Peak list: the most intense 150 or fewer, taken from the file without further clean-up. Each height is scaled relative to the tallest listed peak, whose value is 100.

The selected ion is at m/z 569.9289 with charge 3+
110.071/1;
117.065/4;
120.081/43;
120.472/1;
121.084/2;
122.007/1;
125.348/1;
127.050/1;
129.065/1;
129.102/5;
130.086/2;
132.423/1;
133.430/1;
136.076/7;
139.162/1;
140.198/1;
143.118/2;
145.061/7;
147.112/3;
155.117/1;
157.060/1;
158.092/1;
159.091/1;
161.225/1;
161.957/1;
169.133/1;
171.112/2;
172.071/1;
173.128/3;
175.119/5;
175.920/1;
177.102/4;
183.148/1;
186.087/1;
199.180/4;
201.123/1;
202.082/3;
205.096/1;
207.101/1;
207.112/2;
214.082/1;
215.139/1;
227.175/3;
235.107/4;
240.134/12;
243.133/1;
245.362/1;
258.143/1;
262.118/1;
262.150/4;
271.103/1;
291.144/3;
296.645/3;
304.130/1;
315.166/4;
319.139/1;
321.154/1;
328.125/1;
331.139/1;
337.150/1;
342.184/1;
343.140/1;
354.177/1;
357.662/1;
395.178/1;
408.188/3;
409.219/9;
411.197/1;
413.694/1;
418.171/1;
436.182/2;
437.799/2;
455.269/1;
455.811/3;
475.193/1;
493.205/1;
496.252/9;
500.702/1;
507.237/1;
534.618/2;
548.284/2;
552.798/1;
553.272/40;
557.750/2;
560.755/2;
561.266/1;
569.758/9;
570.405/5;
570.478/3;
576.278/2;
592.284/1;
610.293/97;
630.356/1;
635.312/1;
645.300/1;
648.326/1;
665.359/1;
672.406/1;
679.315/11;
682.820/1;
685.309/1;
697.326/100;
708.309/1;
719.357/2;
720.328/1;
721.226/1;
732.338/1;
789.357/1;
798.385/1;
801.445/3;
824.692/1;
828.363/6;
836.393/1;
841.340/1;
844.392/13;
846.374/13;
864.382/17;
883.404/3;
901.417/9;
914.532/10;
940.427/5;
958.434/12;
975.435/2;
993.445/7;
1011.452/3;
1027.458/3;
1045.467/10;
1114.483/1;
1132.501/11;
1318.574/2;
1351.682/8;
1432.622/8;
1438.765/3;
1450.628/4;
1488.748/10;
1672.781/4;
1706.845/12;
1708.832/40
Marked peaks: 175.119: y1 +R; 262.150: y2 +S; 409.219: y3 +F; 496.252: y4 +S; 553.272: y5 +G; 610.293: y6 +G; 697.326: y7 +S; 844.392: y8 +F; 901.417: y9 +G; 958.434: y10 +G; 1045.467: y11 +S; 1132.501: y12 +S; 1450.628: y16; 145.061: b2 +GS; 258.143: b3 +L; 315.166: b4 +G; 576.278: b7 +GGF; 864.382: b11; 1011.452: b12 +F; 158.092: y1-NH3; 592.284: y6-H2O; 296.645: y6-H2O++; 679.315: y7-H2O; 413.694: y8-H2O++; 883.404: y9-H2O; 940.427: y10-H2O; 1027.458: y11-H2O; 1114.483: y12-H2O; 557.750: y12-H2O++; 1318.574: y14-H2O; 1432.622: y16-H2O; 127.050: b2-H2O; 240.134: b3-H2O; 354.177: b5-H2O; 411.197: b6-H2O; 645.300: b8-H2O; 789.357: b10-H2O; 846.374: b11-H2O; 993.445: b12-H2O; 117.065: a2; 548.284: a7; 836.393: a11; 143.118: internal LG-CO; 171.112: internal LG; 172.071: internal GGG; 173.128: internal SL-CO; 177.102: internal GF-CO; 201.123: internal SL; 202.082: internal SGG; 205.096: internal GF; 207.112: internal FS-CO; 235.107: internal FS; 262.118: internal GGF; 319.139: internal GGGF; 120.081: immonium F; 121.084: immonium F M+1
Call: GSLGGGFSSGGFSGGSFSR (almost certain)
Modifications: none; Molecular formula: C73H106N22O26; Calculated monoisotopic mass: 1706.7649 Da; Precursor mass error: +0.0 ppm; Matched intensity: 72%; Organism: Homo sapiens; Order not shown by the fragments: G1-S2, G5-F7

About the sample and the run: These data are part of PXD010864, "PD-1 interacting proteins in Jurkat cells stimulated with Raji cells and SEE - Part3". The sample under study is from Homo sapiens. Sample conditions: strain: Jurkat T cells with Raji B cells; material: cell lysate; extract: Strep-Tactin affinity purification of PD-1 complexes. Peptides were generated by digestion with trypsin. Instrument: Orbitrap Fusion Lumos. Peaks come from MaxQuant's processed lists, in which most multiply charged fragments are given as 1+.